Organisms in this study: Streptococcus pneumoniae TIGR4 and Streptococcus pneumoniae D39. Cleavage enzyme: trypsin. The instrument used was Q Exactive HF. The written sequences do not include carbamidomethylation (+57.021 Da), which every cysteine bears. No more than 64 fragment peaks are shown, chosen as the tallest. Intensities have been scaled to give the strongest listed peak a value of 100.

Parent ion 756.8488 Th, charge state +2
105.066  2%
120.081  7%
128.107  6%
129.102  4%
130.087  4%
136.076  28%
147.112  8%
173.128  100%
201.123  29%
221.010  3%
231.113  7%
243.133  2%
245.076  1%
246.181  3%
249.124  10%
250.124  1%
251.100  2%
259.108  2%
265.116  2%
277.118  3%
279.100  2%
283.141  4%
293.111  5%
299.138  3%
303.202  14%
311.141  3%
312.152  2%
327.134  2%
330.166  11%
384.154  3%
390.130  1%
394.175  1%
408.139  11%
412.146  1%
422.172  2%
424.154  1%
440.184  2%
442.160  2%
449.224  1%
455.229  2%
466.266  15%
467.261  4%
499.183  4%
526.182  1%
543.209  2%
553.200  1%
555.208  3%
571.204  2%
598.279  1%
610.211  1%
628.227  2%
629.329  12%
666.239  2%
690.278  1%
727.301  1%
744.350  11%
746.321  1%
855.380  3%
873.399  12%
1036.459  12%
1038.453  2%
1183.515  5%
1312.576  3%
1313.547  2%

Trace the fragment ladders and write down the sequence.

Precursor (2+) at m/z 756.8488: neutral mass 1511.683 Da.

Take water plus a proton (19.018) as the start and read the y series from the C-terminus:
y1 147.112: +128.094 = K
y2 246.181: +99.069 = V
y3 303.202: +57.021 = G
y4 466.266: +163.064 = Y
y5 629.329: +163.063 = Y
y6 744.350: +115.021 = D
y7 873.399: +129.049 = E
y8 1036.459: +163.060 = Y
y10 1312.576: +276.117 = a gap, perhaps E + F
From the final y ion to the whole peptide (MH+): 200.11 = a gap, perhaps L/I + S, or T + V

The b-ion series, read from the N-terminus, with a start of 1.007 (one proton):
b2 201.123: +200.116 = a gap, perhaps L/I + S, or T + V
b3 330.166: +129.043 = E

Joining the ladders at b 330.166 and y 1036.459: 147.07 = F

Putting the steps together: (200.116 Da)EFYEDYYGVK. This is not a full sequence.

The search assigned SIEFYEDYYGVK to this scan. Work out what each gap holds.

SI weighs 200.116, for the gap of 200.116.
Whole peptide: calculated 1511.682 Da, measured 1511.683.

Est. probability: 99%
Labelled peaks: [(120.081, "F immonium"), (129.102, "y1-H2O"), (130.087, "y1-NH3"), (136.076, "Y immonium"), (147.112, "y1"), (173.128, "a2"), (201.123, "b2"), (243.133, "internal IE"), (245.076, "internal ED"), (246.181, "y2"), (249.124, "internal EF-CO"), (259.108, "internal EF-H2O"), (265.116, "internal YE-CO"), (277.118, "internal EF"), (293.111, "internal YE"), (299.138, "internal YY-CO"), (303.202, "y3"), (311.141, "internal FY"), (312.152, "b3-H2O"), (327.134, "internal YY"), (330.166, "b3"), (384.154, "internal YYG"), (390.130, "internal YED-H2O"), (408.139, "internal YED"), (422.172, "internal EFY-H2O"), (440.184, "internal EFY"), (442.160, "internal DYY"), (466.266, "y4"), (499.183, "internal DYYG"), (555.208, "internal FYED"), (571.204, "internal YEDY"), (629.329, "y5"), (744.350, "y6"), (855.380, "y7-H2O"), (873.399, "y7"), (1036.459, "y8"), (1312.576, "y10")]